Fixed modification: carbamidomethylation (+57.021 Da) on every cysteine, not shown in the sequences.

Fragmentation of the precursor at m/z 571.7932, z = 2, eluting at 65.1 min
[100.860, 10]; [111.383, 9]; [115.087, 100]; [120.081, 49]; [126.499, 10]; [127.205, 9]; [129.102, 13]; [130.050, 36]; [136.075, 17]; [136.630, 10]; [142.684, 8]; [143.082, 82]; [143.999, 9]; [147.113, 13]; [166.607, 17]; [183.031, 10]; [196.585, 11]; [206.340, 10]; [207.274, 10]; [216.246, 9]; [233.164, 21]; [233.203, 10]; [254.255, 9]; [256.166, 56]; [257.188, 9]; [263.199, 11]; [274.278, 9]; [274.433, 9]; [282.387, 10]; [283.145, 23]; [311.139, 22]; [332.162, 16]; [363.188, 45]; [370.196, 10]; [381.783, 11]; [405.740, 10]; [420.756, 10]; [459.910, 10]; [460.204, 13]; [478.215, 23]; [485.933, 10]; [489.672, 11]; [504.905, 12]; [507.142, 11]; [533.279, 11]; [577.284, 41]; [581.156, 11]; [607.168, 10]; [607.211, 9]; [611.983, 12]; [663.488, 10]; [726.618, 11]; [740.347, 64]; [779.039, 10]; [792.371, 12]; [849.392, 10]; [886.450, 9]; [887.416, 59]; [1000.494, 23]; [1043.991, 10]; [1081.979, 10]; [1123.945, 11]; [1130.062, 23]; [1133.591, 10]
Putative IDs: {"[Carbamyl]-VLFYVDSEK": 0.99}
Elemental formula: C53H79N11O17
Error: +5.5 ppm
Protein match: Complement component C7 (C7, P10643)
Position in protein: 315-323
Organism: Homo sapiens
Residues the ladder does not order: S7-E8
Ion assignments: a1 = 115.087, Imm-F = 120.081, y1-H2O = 129.102, Imm-Y = 136.075, b1 = 143.082, y1 = 147.113, b2 = 256.166, internal-FY-CO = 283.145, internal-FY = 311.139, y3 = 363.188, y4-H2O = 460.204, y4 = 478.215, y5 = 577.284, y6 = 740.347, y7 = 887.416, y8 = 1000.494

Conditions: In terms of species, the sample is from Homo sapiens. Conditions of this sample: clinical group: histologically normal; time: adult; material: lung; extract: basic reversed-phase peptide fractionation; method: basic reversed-phase fractionation, LTQ Orbitrap Velos; fraction: 19. The sample was digested using trypsin. Ion dissociation was performed by HCD.